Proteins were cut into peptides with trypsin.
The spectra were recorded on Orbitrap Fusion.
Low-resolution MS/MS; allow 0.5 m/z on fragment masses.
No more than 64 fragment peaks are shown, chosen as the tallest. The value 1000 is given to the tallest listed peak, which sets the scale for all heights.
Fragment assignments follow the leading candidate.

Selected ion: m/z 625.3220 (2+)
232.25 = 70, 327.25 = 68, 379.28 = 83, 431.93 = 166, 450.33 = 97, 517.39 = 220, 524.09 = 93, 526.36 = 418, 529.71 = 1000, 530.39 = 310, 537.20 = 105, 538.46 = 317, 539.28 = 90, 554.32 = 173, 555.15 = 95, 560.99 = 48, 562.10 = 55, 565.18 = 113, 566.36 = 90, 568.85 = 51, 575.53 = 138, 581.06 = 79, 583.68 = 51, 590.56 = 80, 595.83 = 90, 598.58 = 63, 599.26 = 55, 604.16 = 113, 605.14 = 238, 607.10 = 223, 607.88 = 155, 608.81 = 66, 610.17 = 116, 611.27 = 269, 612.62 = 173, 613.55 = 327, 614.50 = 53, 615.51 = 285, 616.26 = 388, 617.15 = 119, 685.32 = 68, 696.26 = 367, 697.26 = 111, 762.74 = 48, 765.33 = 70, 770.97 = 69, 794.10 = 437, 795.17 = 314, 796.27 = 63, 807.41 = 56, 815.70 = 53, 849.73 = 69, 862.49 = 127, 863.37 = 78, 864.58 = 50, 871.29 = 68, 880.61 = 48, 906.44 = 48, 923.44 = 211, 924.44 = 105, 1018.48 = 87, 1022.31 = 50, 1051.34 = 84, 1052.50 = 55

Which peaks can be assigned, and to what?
[(379.28, "y3 +FGR"), (450.33, "y4 +A"), (565.18, "y5 +D"), (696.26, "y6 +M"), (923.44, "y8 +QV"), (1051.34, "y9 +Q"), (526.36, "y9 2+"), (327.25, "b3 +VVQ"), (554.32, "b5 +QV"), (685.32, "b6 +M"), (871.29, "b8 +DA"), (1018.48, "b9 +F"), (906.44, "y8-NH3"), (517.39, "y9-H2O 2+"), (537.20, "b5-NH3"), (616.26, "parent-H2O 2+"), (697.26, "y6 13C"), (924.44, "y8 13C"), (1052.50, "y9 13C")]

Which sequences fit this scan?
- VVQQVMDAFGR	0.99